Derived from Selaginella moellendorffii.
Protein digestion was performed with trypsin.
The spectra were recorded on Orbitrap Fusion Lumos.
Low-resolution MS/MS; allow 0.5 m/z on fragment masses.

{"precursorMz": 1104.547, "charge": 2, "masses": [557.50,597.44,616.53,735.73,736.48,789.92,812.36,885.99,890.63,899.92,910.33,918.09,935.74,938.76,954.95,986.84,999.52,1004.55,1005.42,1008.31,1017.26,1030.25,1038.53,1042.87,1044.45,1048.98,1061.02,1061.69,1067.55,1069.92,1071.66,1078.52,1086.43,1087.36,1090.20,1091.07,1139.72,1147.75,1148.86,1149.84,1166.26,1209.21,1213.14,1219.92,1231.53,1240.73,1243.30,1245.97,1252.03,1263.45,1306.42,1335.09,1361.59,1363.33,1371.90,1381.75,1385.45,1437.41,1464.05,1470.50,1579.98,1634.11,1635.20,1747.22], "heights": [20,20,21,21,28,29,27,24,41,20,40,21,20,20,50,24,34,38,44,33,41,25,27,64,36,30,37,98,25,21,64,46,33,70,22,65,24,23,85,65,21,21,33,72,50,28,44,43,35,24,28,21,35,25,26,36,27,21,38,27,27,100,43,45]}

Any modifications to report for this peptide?
No, none.

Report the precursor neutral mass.
The expression (m/z − 1.00728) × 2 evaluates to 2207.079 Da.

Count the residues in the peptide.
21 amino acid residues.

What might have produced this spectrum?
SINFIGLEDASGNTAANSLWK
ID confidence: 99%

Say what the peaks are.
789.92 is y7; 890.63 is y8; 1061.69 is y10; 1148.86 is y11; 1219.92 is y12; 1335.09 is y13; 1464.05 is y14; 1634.11 is y16; 1747.22 is y17; 1147.75 is b11; 986.84 is y9-H2O; 557.50 is b5-H2O; 1004.55 is y9 or y19^2; 1149.84 is y11 isotope; 1635.20 is y16 isotope

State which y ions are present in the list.
y7, y8, y10, y11, y12, y13, y14, y16 and y17.

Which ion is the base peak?
The signal at m/z 1634.11 is annotated y16: the last 16 residues (GLEDASGNTAANSLWK), charge 1+.

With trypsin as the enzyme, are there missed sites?
Zero.

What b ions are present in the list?
b11.